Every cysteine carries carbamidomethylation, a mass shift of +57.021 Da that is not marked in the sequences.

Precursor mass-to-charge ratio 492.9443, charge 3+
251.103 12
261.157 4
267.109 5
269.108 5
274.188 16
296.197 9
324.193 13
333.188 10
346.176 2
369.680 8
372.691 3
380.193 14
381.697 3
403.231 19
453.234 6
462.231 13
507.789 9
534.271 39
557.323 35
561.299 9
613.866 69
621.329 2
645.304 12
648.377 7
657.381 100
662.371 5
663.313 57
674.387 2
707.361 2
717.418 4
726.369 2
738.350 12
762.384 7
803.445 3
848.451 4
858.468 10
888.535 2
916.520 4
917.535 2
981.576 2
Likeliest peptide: YSIVRPSIVESAR [99%]
Calculated mass: 1475.8096 Da
Precursor mass error: +1.0 ppm
Bonds covered: 9 of 12
Taxon: Myxococcus xanthus
Measured neutral mass: 1475.811 Da
Marked peaks: 333.188 y3 +SAR | 462.231 y4 +E | 561.299 y5 +V | 674.387 y6 +I | 858.468 y8 +PS | 507.789 y9 2+ +R | 557.323 y10 2+ +V | 613.866 y11 2+ +I | 657.381 y12 2+ +S | 251.103 b2 +YS | 803.445 b7 | 916.520 b8 +I | 648.377 y12-H2O 2+ | 346.176 b3-H2O | 888.535 a8

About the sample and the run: In terms of species, the sample is from Myxococcus xanthus DK 1622. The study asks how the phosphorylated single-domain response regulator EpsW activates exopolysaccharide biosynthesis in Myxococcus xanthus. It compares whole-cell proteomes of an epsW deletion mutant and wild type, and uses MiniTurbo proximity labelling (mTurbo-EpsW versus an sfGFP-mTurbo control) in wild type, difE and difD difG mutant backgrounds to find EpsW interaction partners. Sample conditions: strain: DK1622 background; material: cells. The sample was digested using trypsin. Tandem mass spectra were obtained on Orbitrap Exploris 480 by means of HCD fragmentation.